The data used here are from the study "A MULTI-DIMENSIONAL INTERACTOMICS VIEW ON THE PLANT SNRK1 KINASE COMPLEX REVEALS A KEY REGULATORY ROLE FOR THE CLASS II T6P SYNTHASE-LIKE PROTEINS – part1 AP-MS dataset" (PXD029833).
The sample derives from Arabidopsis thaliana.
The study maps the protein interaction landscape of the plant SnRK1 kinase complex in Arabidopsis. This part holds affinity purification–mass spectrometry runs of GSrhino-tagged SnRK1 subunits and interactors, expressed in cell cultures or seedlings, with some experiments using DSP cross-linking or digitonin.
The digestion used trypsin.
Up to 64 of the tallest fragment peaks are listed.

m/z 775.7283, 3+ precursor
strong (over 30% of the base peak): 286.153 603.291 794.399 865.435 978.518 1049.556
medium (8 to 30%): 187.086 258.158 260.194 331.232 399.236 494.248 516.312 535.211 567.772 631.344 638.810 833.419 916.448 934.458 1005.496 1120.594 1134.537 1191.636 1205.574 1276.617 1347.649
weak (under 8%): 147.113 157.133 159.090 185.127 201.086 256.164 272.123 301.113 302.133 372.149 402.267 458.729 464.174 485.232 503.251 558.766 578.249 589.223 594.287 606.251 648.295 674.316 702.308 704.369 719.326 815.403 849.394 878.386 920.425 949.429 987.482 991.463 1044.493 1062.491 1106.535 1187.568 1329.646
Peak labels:
147.113 → y1
157.133 → AL-28 internal
159.090 → W immonium
185.127 → AL internal
201.086 → AE internal
256.164 → AAL internal
258.158 → a2
260.194 → y2
272.123 → AEA internal
286.153 → b2
301.113 → DNA internal
302.133 → ETA internal
331.232 → y3
372.149 → DNAA internal
399.236 → b3
402.267 → y4
464.174 → AYDN internal
516.312 → y5
631.344 → y6
704.369 → b6
794.399 → y7
815.403 → b7-18
833.419 → b7
865.435 → y8
916.448 → b8-18
934.458 → b8
978.518 → y9
987.482 → b9-18
1005.496 → b9
1049.556 → y10
1120.594 → y11
1134.537 → b10
1187.568 → b11-18
1191.636 → y12
1205.574 → b11
1276.617 → b12
1329.646 → b13-18
1347.649 → b13
Best candidate: VWLGTFETAEAAALAYDNAALK (99%)
Chemical formula: C107H161N25O33 | Error: -2.5 ppm | Backbone bonds with an ion: 18 of 21 | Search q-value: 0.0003